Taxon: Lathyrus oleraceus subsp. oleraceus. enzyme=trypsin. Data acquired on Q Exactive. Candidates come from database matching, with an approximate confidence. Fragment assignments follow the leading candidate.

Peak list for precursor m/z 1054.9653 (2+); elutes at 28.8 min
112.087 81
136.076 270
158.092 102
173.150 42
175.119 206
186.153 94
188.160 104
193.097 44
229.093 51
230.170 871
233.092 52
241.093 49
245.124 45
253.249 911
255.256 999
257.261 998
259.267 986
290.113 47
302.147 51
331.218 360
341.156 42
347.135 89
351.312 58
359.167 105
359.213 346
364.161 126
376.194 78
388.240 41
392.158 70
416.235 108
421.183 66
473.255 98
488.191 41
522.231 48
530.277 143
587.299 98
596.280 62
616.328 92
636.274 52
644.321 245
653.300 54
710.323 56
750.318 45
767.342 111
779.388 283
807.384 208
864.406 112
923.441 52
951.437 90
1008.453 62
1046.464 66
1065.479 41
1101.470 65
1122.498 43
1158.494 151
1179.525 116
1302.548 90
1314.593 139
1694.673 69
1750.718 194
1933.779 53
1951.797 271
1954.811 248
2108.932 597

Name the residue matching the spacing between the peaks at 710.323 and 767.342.
For a gap of 57.019, the match is glycine (G), with residue mass 57.021.

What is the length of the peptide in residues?
23 amino acid residues.

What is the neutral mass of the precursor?
M = (m/z − 1.00728) × 2 = 2107.916 Da.

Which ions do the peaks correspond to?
{"y1": 175.119, "y4": 376.194, "y6": 596.280, "y7": 653.300, "y8": 710.323, "y9": 767.342, "y13": 1101.470, "y14": 1158.494, "y16": 1302.548, "y22": 1750.718, "b1": 359.213, "b2": 416.235, "b3": 473.255, "b4": 530.277, "b5": 587.299, "b6": 644.321, "b7": 807.384, "b8": 864.406, "b9": 951.437, "b10": 1008.453, "b11": 1065.479, "b12": 1122.498, "b13": 1179.525, "y1-NH3": 158.092, "y2-NH3": 245.124, "y3-NH3": 302.147, "y4-NH3": 359.167, "y5-NH3": 522.231, "y7-NH3": 636.274, "y9-NH3": 750.318, "a1": 331.218, "a2": 388.240, "a6": 616.328, "a7": 779.388, "a9": 923.441, "precursor": 2108.932, "int. GGGG": 229.093, "immonium R-NH3": 112.087, "immonium Y": 136.076, "intact tag": 230.170}

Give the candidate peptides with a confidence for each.
[TMT6plex]-EGGGGGYGSGGGGYGGGGYGGSR - confident

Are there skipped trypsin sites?
The peptide contains none.

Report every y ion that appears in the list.
y1, y4, y6, y7, y8, y9, y13, y14, y16 and y22.